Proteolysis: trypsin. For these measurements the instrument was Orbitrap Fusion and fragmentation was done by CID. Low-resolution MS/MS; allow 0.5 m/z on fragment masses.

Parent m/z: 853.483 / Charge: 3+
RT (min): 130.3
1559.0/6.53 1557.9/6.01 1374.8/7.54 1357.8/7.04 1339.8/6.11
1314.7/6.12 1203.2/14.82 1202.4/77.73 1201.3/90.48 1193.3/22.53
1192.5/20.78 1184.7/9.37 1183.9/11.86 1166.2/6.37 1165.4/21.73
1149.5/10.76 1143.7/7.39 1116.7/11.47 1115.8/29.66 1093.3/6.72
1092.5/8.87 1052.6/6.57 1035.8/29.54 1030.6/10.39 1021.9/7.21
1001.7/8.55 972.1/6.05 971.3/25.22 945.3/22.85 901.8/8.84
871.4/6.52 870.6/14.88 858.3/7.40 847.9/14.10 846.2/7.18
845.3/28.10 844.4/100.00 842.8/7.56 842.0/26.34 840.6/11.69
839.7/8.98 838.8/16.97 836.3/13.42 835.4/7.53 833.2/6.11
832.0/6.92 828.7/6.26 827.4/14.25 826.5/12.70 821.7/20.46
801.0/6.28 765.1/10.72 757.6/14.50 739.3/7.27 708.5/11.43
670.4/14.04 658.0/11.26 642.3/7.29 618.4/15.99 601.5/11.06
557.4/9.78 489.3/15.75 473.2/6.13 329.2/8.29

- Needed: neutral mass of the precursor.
  2557.427 Da; that is (m/z − 1.00728) times 3.

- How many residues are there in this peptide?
  Peptide length = 18 residues.

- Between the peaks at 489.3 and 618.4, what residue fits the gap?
  Delta = 129.1; match: glutamate (E) (residue mass 129.0).

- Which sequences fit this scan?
  1. (tmt)-VNNLSLC(cam)LTLK(tmt)PEENLSR (firm, 99%)

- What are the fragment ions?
  329.2 → b1
489.3 → y4
557.4 → b3
601.5 → y8²⁺ or y13³⁺
618.4 → y5
658.0 → y9²⁺
670.4 → b4
708.5 → y10²⁺
757.6 → b5
765.1 → y11²⁺
827.4 → y7-NH3
844.4 → y7
845.3 → y7+i
847.9 → p-H2O³⁺
858.3 → b11²⁺
870.6 → b6
871.4 → b6+i
901.8 → y13²⁺
945.3 → y14²⁺
971.3 → b13²⁺
1001.7 → y15²⁺
1030.6 → b7
1035.8 → b14²⁺
1092.5 → b15²⁺
1115.8 → y17²⁺
1143.7 → b8
1149.5 → b16²⁺
1183.9 → b17-H2O²⁺
1192.5 → b17²⁺
1314.7 → y9
1339.8 → b10-H2O
1357.8 → b10